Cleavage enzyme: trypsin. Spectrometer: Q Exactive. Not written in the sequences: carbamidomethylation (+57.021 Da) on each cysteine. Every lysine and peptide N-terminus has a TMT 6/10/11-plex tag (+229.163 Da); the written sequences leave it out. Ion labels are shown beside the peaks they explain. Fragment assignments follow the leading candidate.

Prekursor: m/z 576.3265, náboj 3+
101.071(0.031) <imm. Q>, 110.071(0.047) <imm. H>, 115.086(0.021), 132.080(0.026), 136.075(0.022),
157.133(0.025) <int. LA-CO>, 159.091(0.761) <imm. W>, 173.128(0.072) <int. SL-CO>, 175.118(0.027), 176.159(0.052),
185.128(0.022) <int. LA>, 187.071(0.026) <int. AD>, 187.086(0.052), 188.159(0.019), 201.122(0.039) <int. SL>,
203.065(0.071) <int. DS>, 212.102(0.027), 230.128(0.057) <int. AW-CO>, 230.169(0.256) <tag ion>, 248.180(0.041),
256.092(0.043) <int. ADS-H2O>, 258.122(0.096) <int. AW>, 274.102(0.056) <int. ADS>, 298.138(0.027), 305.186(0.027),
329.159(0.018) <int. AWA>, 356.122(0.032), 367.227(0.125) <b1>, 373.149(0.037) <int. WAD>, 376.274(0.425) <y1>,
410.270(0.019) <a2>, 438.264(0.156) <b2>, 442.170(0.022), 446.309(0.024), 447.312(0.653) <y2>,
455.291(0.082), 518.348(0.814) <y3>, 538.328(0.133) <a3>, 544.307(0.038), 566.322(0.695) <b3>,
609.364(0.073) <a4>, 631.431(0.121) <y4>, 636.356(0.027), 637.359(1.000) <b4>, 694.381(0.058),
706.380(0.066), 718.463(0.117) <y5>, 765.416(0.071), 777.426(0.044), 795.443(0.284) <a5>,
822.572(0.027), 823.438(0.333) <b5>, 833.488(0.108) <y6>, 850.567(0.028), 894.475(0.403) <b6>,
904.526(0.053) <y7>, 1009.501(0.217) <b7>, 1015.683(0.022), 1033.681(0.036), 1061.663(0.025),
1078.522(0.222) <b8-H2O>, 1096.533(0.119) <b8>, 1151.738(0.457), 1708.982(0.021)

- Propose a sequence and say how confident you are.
  HAQAWADSLAAK (prob. 0.99)

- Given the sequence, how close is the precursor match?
  The calculated m/z equals 576.3262; accordingly, the error equals +0.5 ppm.

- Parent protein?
  SCP domain-containing protein (NEMVEDRAFT_v1g207412, A7S660), residues 60 to 71.

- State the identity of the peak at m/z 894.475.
  Peak m/z 894.475 -> b6: the first 6 residues (HAQAWA), charge 1+.